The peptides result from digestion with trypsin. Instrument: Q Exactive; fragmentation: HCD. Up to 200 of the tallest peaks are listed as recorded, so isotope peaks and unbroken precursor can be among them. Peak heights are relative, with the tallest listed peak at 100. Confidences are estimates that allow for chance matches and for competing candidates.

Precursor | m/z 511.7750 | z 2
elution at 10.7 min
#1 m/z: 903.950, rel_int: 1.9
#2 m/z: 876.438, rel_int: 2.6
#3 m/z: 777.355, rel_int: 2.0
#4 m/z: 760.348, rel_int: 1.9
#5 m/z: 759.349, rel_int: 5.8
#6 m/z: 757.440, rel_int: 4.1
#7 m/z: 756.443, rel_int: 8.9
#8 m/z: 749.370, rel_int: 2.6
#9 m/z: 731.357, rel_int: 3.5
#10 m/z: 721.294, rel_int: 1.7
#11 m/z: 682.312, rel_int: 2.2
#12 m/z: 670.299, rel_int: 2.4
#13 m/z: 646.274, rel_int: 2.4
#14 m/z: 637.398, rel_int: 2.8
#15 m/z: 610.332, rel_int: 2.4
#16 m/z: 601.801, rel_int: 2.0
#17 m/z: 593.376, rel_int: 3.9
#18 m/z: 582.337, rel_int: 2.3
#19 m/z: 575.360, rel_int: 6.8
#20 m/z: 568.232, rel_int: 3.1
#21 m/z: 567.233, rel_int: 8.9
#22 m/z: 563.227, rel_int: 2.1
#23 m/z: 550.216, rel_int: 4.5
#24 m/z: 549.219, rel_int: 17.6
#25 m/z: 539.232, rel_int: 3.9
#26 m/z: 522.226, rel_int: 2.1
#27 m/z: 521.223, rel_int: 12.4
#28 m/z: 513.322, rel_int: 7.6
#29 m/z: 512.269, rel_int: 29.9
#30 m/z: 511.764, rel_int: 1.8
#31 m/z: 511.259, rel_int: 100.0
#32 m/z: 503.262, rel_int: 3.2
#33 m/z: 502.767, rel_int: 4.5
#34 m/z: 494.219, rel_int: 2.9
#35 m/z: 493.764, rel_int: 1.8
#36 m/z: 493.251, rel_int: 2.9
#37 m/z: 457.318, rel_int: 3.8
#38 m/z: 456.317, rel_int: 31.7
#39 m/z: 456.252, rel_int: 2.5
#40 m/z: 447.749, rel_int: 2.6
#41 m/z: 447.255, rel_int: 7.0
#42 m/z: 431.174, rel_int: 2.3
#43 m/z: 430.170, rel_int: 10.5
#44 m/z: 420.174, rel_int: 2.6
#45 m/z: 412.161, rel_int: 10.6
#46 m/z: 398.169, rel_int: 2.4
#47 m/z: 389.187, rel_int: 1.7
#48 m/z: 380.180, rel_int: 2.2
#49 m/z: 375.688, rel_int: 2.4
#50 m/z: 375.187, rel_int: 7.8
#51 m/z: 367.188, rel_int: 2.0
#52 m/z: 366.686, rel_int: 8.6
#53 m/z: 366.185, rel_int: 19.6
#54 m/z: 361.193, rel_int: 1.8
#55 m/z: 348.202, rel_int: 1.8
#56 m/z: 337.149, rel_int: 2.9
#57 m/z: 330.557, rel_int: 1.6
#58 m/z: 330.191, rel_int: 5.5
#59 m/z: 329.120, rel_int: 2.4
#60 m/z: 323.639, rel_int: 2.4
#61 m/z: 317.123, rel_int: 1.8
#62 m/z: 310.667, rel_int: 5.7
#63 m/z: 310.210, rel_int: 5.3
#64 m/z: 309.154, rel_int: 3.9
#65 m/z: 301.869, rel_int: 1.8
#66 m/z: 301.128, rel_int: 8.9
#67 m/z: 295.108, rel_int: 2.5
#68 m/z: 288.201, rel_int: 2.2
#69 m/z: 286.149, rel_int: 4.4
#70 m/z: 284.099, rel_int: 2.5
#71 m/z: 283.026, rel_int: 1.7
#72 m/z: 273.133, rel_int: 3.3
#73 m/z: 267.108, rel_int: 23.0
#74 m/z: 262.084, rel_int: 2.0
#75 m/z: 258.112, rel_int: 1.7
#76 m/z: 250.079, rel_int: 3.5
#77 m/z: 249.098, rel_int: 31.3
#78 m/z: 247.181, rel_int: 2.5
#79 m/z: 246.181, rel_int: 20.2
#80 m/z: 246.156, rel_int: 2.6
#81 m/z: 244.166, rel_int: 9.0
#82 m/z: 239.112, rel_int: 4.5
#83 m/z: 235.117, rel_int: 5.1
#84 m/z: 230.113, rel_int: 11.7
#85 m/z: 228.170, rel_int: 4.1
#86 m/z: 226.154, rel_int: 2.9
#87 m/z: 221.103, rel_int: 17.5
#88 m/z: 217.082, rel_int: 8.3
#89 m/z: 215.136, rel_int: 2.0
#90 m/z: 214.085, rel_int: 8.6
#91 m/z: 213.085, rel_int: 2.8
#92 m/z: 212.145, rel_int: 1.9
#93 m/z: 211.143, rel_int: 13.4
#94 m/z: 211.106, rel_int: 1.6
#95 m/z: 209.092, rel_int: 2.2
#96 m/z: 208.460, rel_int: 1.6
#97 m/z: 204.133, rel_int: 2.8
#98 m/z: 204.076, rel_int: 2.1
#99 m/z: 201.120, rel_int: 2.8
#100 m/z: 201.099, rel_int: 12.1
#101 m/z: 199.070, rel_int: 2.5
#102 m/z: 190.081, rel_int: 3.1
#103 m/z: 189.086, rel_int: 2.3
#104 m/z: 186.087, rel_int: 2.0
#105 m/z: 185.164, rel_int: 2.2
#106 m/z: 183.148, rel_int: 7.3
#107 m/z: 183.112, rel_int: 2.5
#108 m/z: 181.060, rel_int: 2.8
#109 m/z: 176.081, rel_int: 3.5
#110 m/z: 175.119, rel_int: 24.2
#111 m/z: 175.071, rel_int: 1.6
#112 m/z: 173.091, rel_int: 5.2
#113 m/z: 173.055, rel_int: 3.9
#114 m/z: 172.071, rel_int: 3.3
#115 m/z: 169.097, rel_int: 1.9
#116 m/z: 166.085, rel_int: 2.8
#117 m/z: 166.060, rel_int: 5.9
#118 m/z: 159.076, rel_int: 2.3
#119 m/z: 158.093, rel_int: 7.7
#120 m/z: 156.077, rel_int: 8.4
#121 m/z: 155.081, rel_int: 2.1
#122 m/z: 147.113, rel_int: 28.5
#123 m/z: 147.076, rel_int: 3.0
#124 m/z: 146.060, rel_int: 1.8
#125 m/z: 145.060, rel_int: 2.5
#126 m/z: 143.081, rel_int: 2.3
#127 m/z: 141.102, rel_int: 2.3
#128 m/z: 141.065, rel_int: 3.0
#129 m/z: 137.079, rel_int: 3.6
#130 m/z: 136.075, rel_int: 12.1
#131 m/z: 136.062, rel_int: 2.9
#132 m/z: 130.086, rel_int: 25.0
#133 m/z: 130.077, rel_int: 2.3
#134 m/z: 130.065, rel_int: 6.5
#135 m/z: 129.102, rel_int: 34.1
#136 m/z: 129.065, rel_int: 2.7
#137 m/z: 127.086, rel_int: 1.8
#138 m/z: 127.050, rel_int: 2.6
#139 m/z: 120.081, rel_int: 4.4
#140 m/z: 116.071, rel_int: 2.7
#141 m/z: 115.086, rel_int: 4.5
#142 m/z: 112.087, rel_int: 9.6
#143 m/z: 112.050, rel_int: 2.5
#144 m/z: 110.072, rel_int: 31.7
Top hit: EHYHPLVK
Reliability: confident
PTMs: none | Calculated monoisotopic mass: 1021.5345 Da | Explained intensity: 44% | Bond coverage: 6 of 7 | Order taken from the database: P5-L6
Ions assigned:
| m/z | ion |
|---|---|
| 110.072 | imm(H) |
| 129.102 | y1-18 |
| 130.086 | y1-17 |
| 136.075 | imm(Y) |
| 137.079 | imm(Y) isotope |
| 147.113 | y1 |
| 183.148 | internal PL-28 |
| 211.143 | internal PL |
| 212.145 | internal PL isotope |
| 228.170 | y2-18 |
| 235.117 | internal HP |
| 239.112 | a2 |
| 246.181 | y2 |
| 247.181 | y2 isotope |
| 249.098 | b2-18 |
| 267.108 | b2 |
| 273.133 | internal HY-28 |
| 301.128 | internal HY |
| 310.210 | internal PLV |
| 323.639 | b5-18(2+) |
| 348.202 | internal HPL |
| 380.180 | b6-18(2+) |
| 389.187 | b6(2+) |
| 412.161 | b3-18 |
| 430.170 | b3 |
| 431.174 | b3 isotope |
| 447.255 | y7(2+) |
| 456.317 | y4 |
| 457.318 | y4 isotope |
| 502.767 | prec-18(2+) |
| 503.262 | prec-17(2+) |
| 539.232 | a4 |
| 549.219 | b4-18 |
| 567.233 | b4 |
| 568.232 | b4 isotope |
| 593.376 | y5 |
| 646.274 | b5-18 |
| 749.370 | a6 |
| 756.443 | y6 |
| 757.440 | y6 isotope |
| 759.349 | b6-18 |
| 760.348 | b6-18 isotope |
| 777.355 | b6 |
| 876.438 | b7 |